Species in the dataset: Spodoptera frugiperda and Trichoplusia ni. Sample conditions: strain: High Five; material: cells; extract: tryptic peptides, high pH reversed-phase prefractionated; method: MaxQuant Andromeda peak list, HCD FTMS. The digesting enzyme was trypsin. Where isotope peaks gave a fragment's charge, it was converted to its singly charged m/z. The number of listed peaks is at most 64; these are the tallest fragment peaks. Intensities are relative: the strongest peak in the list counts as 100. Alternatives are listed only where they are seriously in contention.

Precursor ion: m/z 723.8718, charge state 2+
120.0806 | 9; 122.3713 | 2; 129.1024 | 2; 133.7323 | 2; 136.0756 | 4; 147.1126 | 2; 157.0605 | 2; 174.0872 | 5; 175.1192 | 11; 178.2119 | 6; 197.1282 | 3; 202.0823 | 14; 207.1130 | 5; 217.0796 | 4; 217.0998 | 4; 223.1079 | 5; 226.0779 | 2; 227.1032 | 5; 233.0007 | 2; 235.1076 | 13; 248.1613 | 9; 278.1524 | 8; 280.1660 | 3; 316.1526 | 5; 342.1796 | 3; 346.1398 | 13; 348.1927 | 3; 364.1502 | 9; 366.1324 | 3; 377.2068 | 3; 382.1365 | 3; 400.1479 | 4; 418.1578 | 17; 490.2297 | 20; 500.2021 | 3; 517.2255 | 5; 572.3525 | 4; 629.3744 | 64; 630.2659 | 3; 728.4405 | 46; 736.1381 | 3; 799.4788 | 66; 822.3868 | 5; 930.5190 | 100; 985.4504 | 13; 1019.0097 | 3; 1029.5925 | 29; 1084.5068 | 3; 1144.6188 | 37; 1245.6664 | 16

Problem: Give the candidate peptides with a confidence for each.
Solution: NSTDVMAVGLNAVR - 99%

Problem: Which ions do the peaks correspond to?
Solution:
* 174.0872 = a2
* 175.1192 = y1
* 202.0823 = b2
* 316.1526 = int. TDV
* 400.1479 = b4-H2O
* 418.1578 = b4
* 500.2021 = b5-NH3
* 517.2255 = b5
* 572.3525 = y5
* 629.3744 = y6
* 728.4405 = y7
* 799.4788 = y8
* 930.5190 = y9
* 1029.5925 = y10
* 1084.5068 = b11-H2O
* 1144.6188 = y11
* 1245.6664 = y12

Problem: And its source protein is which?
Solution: Protein SDA1 (LOC118264522, A0A9R0EGZ4, Spodoptera frugiperda), residues 385 to 398 (not unique: other genes encoding it, 2).